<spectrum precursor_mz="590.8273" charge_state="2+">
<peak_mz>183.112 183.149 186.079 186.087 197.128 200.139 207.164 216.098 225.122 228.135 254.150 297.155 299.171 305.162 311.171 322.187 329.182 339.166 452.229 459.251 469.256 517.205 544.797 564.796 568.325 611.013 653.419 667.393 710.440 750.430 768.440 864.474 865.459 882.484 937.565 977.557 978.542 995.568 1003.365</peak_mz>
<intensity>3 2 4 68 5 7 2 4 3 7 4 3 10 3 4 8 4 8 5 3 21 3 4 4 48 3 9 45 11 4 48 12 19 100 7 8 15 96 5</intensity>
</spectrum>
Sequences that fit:
#1 GQLNTVVFFR (0.99)
Precursor error: +0.0 ppm | Share of listed intensity explained: 86% | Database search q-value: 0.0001 | Residues the ladder does not order: G1-Q2, F9-R10
Annotation:
186.09 → b2
200.14 → int. LN-CO
216.10 → int. NT
228.14 → int. LN
299.17 → b3
305.16 → y2-NH3
311.17 → int. LNT-H2O
322.19 → y2
329.18 → int. LNT
452.23 → y3-NH3
469.26 → y3
568.33 → y4
667.39 → y5
750.43 → y6-H2O
768.44 → y6
864.47 → y7-H2O
865.46 → y7-NH3
882.48 → y7
977.56 → y8-H2O
978.54 → y8-NH3
995.57 → y8

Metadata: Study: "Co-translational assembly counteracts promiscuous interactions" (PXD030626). The origin of the sample is Saccharomyces cerevisiae. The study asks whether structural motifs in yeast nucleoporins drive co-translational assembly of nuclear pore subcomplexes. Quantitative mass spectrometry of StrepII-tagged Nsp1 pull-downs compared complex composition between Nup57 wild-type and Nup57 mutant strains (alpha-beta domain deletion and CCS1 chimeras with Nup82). Sample details: material: affinity pull-down eluate. The protease here was trypsin. The experiment used Orbitrap Fusion Lumos as its mass spectrometer. Fragment m/z values are singly charged equivalents where a charge could be assigned, and as recorded otherwise.